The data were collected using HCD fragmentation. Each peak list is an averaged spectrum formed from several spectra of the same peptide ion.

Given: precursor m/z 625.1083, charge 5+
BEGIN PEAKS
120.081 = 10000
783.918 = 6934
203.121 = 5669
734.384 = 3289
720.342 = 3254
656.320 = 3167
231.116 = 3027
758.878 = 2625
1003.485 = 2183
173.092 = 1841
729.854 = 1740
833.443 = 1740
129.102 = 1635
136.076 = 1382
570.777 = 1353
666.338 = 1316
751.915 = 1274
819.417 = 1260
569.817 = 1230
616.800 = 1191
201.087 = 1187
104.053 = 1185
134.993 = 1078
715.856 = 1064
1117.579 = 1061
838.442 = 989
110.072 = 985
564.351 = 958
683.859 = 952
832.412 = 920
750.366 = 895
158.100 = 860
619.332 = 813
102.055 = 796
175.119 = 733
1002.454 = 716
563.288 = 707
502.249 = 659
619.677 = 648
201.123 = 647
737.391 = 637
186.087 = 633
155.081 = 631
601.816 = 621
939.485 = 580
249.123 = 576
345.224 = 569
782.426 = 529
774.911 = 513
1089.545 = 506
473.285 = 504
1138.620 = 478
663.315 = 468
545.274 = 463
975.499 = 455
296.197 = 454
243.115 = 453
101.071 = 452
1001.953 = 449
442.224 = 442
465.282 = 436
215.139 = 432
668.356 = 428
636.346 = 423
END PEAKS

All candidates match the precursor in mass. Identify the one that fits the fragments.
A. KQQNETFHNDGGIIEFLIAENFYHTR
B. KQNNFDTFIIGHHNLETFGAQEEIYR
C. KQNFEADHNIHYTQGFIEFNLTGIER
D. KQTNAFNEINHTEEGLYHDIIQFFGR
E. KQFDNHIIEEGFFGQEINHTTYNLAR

Selected: E, KQFDNHIIEEGFFGQEINHTTYNLAR. b and y ions with a match: 1 for A, 1 for B, 1 for C, 1 for D and 16 for E.

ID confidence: high, 99%
Fragment matches:
101.071  immonium Q
102.055  immonium E
110.072  immonium H
120.081  b_2-H2O++
136.076  immonium Y
175.119  y_1
442.224  b_7++
473.285  y_4
545.274  y_9++
563.288  b_9++
601.816  y_10++
636.346  y_5
656.320  b_11++
666.338  y_11++
729.854  b_12++
737.391  y_6
750.366  y_13-NH3++
758.878  y_13++
832.412  y_14++
838.442  y_7
975.499  y_8
1089.545  y_9